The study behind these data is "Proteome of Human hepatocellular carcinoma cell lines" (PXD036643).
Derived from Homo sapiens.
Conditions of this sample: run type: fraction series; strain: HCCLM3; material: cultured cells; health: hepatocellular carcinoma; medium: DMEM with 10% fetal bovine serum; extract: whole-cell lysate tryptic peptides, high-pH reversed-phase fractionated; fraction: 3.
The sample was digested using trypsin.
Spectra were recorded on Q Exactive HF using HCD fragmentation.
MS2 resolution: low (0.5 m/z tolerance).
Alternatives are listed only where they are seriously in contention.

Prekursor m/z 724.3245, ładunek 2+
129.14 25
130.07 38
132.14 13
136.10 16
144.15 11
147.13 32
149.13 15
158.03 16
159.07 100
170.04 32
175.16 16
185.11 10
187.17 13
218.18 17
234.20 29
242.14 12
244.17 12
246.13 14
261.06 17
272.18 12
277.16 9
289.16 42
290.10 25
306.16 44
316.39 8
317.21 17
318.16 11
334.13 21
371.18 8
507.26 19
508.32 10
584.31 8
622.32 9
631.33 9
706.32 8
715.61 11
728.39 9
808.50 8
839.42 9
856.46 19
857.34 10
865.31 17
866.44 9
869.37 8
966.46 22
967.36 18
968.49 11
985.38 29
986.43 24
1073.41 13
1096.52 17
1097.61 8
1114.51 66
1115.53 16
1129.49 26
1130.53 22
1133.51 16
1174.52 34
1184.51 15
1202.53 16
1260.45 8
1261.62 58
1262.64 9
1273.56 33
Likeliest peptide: unidentified
Neutral mass: 1446.634 Da